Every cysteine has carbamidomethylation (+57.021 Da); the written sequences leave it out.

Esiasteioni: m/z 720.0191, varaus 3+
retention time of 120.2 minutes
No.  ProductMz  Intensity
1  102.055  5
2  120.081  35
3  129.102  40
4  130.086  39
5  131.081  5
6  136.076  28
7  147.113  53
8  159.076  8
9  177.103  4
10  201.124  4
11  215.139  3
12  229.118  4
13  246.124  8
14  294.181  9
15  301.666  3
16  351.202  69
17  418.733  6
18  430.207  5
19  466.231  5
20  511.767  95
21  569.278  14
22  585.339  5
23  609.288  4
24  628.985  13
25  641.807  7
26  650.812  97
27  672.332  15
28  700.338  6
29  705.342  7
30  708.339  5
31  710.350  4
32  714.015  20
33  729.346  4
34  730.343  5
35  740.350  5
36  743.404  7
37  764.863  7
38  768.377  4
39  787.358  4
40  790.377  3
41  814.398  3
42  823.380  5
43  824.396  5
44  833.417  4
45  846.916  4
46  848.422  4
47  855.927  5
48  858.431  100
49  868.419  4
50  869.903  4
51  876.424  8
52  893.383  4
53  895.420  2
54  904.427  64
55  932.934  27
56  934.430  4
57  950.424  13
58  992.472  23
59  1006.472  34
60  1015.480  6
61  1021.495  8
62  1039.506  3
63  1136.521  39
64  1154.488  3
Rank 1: SADRTVIDYN(+0.98)GERTLDGFK
Conf.: 99%
Modified residues: deamidation on N10 | Chemical formula: C92H144N26O34 | Organism: Homo sapiens | Precursor neutral mass: 2157.035 Da
Marked peaks: 858.43: b8 | 650.81: y11^2+ | 511.77: y9^2+ | 351.20: y3 | 904.43: b16^2+ | 147.11: y1 | 129.10: y1-H2O | 130.09: y1-NH3 | 1136.52: b10 | 120.08: immonium F | 1006.47: b18^2+ | 136.08: immonium Y | 932.93: b17^2+ | 714.02: prec-H2O^3+ | 569.28: y10^2+ | 628.99: y16^3+ | 294.18: y2 | 159.08: b2 | 1021.50: b9 | 764.86: y13^2+ | 743.40: b7 | 641.81: y11-H2O^2+ | 418.73: y7^2+ | 102.06: immonium E | 855.93: y15-H2O^2+ | 466.23: y4 | 430.21: b4 | 131.08: a2 | 201.12: internal TV | 229.12: internal ID | 846.92: b15^2+ | 215.14: internal TL | 814.40: y14^2+ | 790.38: b14^2+ | 895.42: b16-H2O^2+

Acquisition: Species of origin: Homo sapiens. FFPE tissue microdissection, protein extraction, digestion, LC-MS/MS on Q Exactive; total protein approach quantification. Recorded for this sample: material: colorectal tissue, microdissected cells (FFPE); clinical group: cancer. Fragmented using HCD.